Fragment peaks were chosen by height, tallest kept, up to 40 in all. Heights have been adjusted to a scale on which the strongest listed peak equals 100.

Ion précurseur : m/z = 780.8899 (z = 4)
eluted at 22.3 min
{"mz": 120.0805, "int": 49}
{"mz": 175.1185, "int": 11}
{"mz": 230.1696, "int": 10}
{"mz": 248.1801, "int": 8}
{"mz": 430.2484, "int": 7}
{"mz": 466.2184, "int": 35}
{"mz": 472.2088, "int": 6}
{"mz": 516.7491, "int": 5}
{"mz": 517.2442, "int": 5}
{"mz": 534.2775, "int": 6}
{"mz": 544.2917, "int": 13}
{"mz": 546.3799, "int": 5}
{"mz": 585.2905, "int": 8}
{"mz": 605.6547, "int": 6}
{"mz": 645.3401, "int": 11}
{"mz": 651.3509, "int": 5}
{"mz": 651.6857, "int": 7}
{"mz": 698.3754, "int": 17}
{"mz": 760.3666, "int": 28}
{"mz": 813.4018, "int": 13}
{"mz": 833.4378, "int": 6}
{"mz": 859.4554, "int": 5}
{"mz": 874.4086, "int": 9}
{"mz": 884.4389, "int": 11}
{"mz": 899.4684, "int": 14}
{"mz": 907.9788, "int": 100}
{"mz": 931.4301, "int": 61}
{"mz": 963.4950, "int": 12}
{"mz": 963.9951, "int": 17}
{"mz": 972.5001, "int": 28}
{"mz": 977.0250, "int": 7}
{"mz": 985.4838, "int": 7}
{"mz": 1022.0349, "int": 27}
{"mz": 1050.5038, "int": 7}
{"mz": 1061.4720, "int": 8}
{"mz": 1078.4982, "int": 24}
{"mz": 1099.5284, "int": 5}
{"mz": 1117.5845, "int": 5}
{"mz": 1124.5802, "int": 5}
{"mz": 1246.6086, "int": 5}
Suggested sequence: (+229.16)-AENTDNGFVEPNK(+229.16)FNTADIIC(+57.02)HR
Estimated confidence: 0.99
Modified residues: a TMT 6/10/11-plex tag on the N-terminus, a TMT 6/10/11-plex tag on K13 and carbamidomethylation on C21
Calculated monoisotopic mass: 3119.5500 Da
Error: -6.3 ppm
Share of listed intensity explained: 84%
Bonds covered: 19 of 22
From protein: lytic cellulose monooxygenase (C4-dehydrogenating) (CTHT_0025030, G0S5P8)
Protein's organism: Chaetomium thermophilum
Neutral mass: 3119.530 Da
Residues whose order the peaks leave open: A1-E2, N12-K13, C21-H22
Fragment annotation:
907.9788: y13^2
931.4301: b7
120.0805: imm(F)
972.5001: y14^2
760.3666: b5
1022.0349: y15^2
1078.4982: b8
698.3754: y5
963.9951: y14-NH3^2
899.4684: y13-NH3^2
813.4018: y6
544.2917: b3
963.4950: y14-H2O^2
175.1185: y1
645.3401: b4
884.4389: y7
230.1696: whole tag
874.4086: b6
585.2905: y4
1061.4720: b8-NH3
985.4838: y8
430.2484: b2
1050.5038: a8
605.6547: y13^3
472.2088: y3
1246.6086: y10
859.4554: y12^2
1099.5284: y9

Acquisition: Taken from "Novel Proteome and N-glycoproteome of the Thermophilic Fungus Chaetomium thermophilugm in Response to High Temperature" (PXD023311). Species sampled: Thermochaetoides thermophila. Sample details: strain: CGMCC 3.17990; material: mycelium; medium: CCM medium; time: 3 days growth; temperature: 30, 50 and 55 °C mixed in one TMT set; fraction: 17. Proteins were digested with trypsin. Spectra from Q Exactive Plus, fragmentation method HCD.